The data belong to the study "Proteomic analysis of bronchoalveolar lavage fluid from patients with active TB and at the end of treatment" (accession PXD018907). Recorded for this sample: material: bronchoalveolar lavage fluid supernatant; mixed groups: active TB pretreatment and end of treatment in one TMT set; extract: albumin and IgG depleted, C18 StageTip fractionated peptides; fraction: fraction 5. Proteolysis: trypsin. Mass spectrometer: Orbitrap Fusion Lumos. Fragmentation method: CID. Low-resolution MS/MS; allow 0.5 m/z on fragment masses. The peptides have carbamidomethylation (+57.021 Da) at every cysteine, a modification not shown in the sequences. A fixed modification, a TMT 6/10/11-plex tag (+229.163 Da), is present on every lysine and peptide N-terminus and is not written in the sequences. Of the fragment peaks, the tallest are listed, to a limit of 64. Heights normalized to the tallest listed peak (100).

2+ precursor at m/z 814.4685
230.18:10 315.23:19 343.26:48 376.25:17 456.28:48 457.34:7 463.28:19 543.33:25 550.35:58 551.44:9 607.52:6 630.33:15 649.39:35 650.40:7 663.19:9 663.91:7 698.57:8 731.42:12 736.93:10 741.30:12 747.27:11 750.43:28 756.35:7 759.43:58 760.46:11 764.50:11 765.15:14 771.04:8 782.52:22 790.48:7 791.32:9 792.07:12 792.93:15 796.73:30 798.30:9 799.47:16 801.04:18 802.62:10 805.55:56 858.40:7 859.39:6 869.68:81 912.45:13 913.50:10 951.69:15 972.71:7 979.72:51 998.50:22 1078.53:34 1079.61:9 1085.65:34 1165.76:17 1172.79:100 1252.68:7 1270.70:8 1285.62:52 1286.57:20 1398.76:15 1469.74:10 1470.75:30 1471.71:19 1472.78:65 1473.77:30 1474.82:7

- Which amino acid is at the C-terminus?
  K = lysine.

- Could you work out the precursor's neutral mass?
  The expression (m/z − 1.00728) × 2 evaluates to 1626.922 Da.

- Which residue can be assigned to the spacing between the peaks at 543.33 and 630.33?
  A difference of 87.00 is observed; it matches serine (S), residue mass 87.03.

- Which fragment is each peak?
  {"y1 +K": 376.25, "y2 +S": 463.28, "y3 +S": 550.35, "y4 +V": 649.39, "y6 +GY": 869.68, "y7 +E": 998.50, "y8 +S": 1085.65, "y9 +S": 1172.79, "y10 +I": 1285.62, "b1 +L": 343.26, "b2 +I": 456.28, "b3 +S": 543.33, "b4 +S": 630.33, "b5 +E": 759.43, "b8 +GYV": 1078.53, "b9 +S": 1165.76, "b10 +S": 1252.68, "a1": 315.23, "a5": 731.42, "parent-H2O^2": 805.55, "b2 M+1": 457.34, "y3 M+1": 551.44, "y4 M+1": 650.40, "b5 M+1": 760.46, "b8 M+1": 1079.61, "y10 M+1": 1286.57}

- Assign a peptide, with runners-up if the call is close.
  LISSEGYVSSK
Estimated confidence: 99%
Other contenders: none found

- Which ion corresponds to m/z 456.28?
  m/z 456.28 is due to b2, that is, the first 2 residues (LI), charge 1+.

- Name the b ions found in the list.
  b1, b2, b3, b4, b5, b8, b9 and b10.